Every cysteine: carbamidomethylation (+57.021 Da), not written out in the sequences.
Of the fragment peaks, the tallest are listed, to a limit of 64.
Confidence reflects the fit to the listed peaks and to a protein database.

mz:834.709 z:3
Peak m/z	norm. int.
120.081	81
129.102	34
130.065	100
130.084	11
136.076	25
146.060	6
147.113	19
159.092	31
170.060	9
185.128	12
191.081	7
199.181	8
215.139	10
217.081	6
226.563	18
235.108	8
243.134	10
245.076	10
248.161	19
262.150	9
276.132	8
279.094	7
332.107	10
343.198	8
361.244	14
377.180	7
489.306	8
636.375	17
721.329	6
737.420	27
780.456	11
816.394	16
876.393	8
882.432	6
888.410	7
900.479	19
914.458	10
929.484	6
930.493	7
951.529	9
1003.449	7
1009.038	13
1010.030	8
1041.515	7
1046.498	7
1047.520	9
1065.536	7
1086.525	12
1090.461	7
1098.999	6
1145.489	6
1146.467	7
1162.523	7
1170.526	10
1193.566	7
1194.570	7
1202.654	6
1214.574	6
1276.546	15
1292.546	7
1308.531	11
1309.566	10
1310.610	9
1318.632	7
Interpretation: W[Dioxidation]SDGREITSEDFM[Oxidation]YTFQLTK
Reliability: fair, 75%
Peak annotations: imm F (120.081) | y1-H2O (129.102) | y1-NH3 (130.084) | imm Y (136.076) | y1 (147.113) | imm W (159.092) | a1 (191.081) | y2 (248.161) | int SED (332.107) | int QLT (343.198) | y3 (361.244) | int TFQ (377.180) | y4 (489.306) | y5 (636.375) | y6 (737.420) | b7 (876.393) | y7 (900.479) | y17(2+) (1041.515) | y8 (1047.520) | y18(2+) (1098.999) | y9 (1194.570) | b11 (1308.531)

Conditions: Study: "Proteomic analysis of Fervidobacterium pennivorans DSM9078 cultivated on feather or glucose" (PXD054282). Organism of origin: Fervidobacterium pennivorans DSM 9078. The study asks which enzymes the thermophilic anaerobe Fervidobacterium pennivorans DSM 9078 uses to degrade chicken feather keratin. Cells were grown with feather or glucose as the sole carbon source, and both the cellular proteome and the exoproteome were analysed by label-free shotgun proteomics. The sample: strain: DSM 9078; genome: CP003260. Proteolysis: trypsin. MS used: Orbitrap Exploris 480.